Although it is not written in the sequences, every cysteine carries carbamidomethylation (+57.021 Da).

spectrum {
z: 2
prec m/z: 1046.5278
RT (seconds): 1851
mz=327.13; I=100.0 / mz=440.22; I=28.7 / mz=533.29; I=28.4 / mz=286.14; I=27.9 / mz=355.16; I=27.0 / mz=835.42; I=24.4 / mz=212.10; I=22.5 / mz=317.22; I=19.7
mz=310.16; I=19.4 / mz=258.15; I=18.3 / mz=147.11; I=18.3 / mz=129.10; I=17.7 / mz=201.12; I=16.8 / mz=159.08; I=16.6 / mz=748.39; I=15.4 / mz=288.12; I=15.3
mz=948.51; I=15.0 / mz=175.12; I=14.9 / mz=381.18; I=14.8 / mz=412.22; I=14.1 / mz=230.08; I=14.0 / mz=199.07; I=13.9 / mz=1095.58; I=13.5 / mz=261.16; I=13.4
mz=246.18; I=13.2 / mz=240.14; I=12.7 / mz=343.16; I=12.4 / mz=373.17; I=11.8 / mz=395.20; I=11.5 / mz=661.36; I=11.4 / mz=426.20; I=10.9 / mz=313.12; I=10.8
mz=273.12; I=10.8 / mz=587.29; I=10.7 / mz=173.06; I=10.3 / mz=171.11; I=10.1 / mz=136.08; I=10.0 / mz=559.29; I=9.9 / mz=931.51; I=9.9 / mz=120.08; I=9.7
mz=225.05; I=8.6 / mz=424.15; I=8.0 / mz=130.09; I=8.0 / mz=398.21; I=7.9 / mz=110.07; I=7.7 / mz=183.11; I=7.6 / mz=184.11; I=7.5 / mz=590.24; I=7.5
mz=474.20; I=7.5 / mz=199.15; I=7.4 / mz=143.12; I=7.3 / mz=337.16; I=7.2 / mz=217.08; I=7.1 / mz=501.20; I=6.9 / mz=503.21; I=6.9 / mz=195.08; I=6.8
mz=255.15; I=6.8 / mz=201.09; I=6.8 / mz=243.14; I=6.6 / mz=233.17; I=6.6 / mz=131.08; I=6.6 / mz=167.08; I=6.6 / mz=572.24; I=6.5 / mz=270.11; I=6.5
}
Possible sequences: {"DGLSANPNDIFLSSGASEAVK": "confident"}
Mods: none | Elemental formula: C89H142N24O34 | Calculated mass: 2091.0120 Da | Intensity explained: 55% | Bond coverage: 12 of 20 | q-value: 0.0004 | Neutral mass: 2091.041 Da | Stretches of unproven order: D1-G2, A5-I10, G15-A16, S17-E18
Fragment ions: y1 +K = 147.11, y2 +V = 246.18, y3 +A = 317.22, y5 +SE = 533.29, y7 +GA = 661.36, y8 +S = 748.39, y9 +S = 835.42, y10 +L = 948.51, y11 +F = 1095.58, b2 +DG = 173.06, b3 +L = 286.14, b4 +S = 373.17, y1-H2O = 129.10, y1-NH3 = 130.09, b4-H2O = 355.16, b5-H2O = 426.20, a3 = 258.15, internal ASE-H2O = 270.11, internal SAN = 273.12, internal ASE = 288.12, internal PND = 327.13, internal NDI = 343.16, internal PNDI = 440.22, internal PNDIF = 587.29, imm. F = 120.08

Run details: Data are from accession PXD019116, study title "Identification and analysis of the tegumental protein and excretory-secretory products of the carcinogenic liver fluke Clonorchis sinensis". The study's record names Rattus norvegicus and Clonorchis sinensis. Sample conditions: time: adult stage. Digestion enzyme: trypsin. Measurements were performed with LTQ Orbitrap Elite as the instrument.